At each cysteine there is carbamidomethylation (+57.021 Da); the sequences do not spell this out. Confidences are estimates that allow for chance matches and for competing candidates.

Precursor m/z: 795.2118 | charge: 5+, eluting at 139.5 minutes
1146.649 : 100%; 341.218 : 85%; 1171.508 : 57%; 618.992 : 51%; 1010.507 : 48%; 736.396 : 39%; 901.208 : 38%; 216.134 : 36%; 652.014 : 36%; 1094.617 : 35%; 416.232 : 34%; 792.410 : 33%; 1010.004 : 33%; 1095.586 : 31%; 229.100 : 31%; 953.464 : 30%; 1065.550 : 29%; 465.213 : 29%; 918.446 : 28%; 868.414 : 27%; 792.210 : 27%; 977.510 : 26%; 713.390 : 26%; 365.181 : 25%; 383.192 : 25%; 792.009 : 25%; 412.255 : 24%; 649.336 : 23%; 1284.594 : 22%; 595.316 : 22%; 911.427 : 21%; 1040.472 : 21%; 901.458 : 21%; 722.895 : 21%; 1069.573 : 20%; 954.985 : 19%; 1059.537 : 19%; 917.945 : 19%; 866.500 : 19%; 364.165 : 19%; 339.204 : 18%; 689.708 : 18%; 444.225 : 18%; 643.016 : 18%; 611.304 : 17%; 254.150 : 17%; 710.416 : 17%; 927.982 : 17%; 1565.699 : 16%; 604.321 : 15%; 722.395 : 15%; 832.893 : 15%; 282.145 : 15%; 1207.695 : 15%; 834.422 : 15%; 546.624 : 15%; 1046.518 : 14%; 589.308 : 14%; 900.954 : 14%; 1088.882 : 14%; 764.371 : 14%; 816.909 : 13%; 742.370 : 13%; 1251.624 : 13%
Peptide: GVSKPLQPHTAAFHPSQAVIAVAVGSHIMEFDALTGCK
Conf.: 0.90
Formula: C177H279N49O51S2
Error: +1.0 ppm
Explained intensity: 54%
Backbone bonds with an ion: 18 of 37
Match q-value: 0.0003
Precursor neutral mass: 3971.023 Da
Order taken from the database: G1-Q7, P8-H14, P15-Q17, G25-H27, A33-L34, G36-K38
Fragment annotation:
a3	216.134
internal-PLQ	339.204
internal-AVAV	341.218
y3	364.165
internal-VSKP	412.255
y4	465.213
b17^3+	595.316
b18^3+	618.992
y6	649.336
b19^3+	652.014
b20^3+	689.708
b7	710.416
b21^3+	713.390
b14^2+	736.396
y7	764.371
y15^2+	832.893
y24^3+	834.422
y16^2+	868.414
y8	911.427
y17^2+	917.945
y17^2+ isotope	918.446
b18^2+	927.982
y18^2+	953.464
b19^2+	977.510
y19^2+	1010.004
y19^2+ isotope	1010.507
y9	1040.472
y20^2+	1059.537
b21^2+	1069.573
y10	1171.508
y11	1284.594
y14	1565.699

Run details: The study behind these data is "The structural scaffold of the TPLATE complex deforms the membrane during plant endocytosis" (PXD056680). This sample is of Arabidopsis thaliana origin. The peptides result from digestion with trypsin.